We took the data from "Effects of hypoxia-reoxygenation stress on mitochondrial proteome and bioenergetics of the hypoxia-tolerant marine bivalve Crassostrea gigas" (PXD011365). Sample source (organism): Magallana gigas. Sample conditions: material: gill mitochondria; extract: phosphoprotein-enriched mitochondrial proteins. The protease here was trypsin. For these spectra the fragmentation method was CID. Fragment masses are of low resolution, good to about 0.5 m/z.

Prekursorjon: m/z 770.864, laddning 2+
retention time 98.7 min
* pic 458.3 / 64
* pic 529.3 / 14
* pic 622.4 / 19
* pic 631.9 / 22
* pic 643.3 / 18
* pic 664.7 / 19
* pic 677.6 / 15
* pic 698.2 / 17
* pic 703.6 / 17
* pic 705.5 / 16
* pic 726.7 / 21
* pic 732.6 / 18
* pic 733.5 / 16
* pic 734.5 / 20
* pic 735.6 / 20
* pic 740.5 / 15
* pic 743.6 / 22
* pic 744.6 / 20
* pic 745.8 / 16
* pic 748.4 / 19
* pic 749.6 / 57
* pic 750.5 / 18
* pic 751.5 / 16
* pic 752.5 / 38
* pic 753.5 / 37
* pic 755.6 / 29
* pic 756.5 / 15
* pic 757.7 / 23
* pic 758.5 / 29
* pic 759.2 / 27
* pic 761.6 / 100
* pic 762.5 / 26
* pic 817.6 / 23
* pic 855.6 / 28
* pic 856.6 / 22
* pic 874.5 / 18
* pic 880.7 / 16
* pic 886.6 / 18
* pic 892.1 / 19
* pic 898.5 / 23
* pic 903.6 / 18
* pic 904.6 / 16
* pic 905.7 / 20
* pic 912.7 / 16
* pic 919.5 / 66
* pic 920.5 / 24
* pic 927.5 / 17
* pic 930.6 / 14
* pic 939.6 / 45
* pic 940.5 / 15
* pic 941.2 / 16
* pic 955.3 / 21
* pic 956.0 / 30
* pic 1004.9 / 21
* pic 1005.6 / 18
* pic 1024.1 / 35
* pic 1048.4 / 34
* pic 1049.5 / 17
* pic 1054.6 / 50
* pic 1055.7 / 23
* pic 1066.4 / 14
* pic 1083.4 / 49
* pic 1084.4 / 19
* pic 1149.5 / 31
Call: YDITEFENAPVDK (firm)
PTMs: none; Chemical formula: C69H101N15O25; Calculated mass: 1539.7093 Da; Protein: Protocadherin Fat 4 (CGI_10011029, K1QB61); Location: 5599-5611; Taxon: Magallana gigas
Interpreted peaks:
458.3,y4
529.3,y5
622.4,b5
631.9,y11^2+
643.3,y6
761.6,parent-H2O^2+
898.5,b7
919.5,y8
920.5,y8 13C
1048.4,y9
1049.5,y9 13C
1066.4,b9-NH3
1083.4,b9
1084.4,b9 13C
1149.5,y10